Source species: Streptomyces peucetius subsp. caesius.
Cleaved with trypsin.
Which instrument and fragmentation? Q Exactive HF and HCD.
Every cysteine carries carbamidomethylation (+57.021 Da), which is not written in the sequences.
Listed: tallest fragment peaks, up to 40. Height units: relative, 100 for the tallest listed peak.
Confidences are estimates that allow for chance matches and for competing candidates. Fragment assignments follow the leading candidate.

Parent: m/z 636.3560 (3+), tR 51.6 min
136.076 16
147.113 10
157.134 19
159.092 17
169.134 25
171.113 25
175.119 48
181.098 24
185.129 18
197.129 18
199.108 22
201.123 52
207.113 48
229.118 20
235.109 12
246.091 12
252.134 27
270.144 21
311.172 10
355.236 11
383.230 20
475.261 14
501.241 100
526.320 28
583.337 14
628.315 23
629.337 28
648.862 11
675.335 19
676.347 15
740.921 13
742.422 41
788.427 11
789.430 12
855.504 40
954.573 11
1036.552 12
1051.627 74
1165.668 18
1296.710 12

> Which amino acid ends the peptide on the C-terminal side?
Arginine, i.e. R.

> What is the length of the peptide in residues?
It contains 18 residues.

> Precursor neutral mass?
Take the m/z, subtract 1.00728, multiply what remains by 3, and you get 1906.046 Da.

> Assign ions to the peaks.
501.241,y5
1051.627,y10
201.123,a2
175.119,y1
742.422,y7
855.504,y8
629.337,y6
526.320,y10++
252.134,internal PTA-H2O
171.113,internal PT-CO
169.134,internal PV-CO
181.098,internal PT-H2O
628.315,internal PTALMN
199.108,internal PT
270.144,internal PTA
229.118,b2
383.230,internal PTAL
157.134,internal AL-CO
1165.668,y11
197.129,internal PV
185.129,internal AL
583.337,y11++
740.921,y14++
246.091,internal MN
1296.710,y12
954.573,y9
648.862,y12++
311.172,internal NPV

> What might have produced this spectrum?
1. VEPTALMNPVLLKPGGDR - 0.99

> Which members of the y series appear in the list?
y1, y5, y6, y7, y8, y9, y10, y11, y12 and y14.

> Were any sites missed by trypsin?
None present.

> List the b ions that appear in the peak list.
b2.